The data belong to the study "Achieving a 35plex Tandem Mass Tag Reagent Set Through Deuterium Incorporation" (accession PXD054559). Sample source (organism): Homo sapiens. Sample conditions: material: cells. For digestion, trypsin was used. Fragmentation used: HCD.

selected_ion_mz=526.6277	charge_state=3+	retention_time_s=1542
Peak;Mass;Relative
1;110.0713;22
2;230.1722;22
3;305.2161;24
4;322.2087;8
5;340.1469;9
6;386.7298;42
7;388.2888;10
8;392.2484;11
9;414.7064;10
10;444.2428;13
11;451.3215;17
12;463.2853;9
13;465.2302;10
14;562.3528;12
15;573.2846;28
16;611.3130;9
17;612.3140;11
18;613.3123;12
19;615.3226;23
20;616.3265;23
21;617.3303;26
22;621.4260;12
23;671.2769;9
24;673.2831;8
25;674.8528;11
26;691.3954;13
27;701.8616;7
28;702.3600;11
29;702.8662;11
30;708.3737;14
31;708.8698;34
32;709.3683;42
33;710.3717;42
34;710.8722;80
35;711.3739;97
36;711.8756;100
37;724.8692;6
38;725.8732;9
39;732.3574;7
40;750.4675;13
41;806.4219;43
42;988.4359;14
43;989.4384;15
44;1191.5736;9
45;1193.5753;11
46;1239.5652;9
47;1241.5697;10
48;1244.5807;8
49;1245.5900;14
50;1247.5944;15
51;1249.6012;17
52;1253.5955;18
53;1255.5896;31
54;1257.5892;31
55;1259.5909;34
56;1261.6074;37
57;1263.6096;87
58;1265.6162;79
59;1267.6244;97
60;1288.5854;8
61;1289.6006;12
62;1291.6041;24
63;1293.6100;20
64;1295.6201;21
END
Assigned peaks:
451.3215,y_1
621.4260,y_3
386.7298,y_4++
444.2428,y_5++
392.2484,b_1
463.2853,b_2
562.3528,b_3
691.3954,b_4
806.4219,b_5
305.2161,cleaved tag
First choice: (tmtpro)-SAVEDEGLK(tmtpro), carrying a sodium ion in place of a proton (+21.982 Da) at an undetermined site
Confidence: low
Precursor neutral mass: 1576.861 Da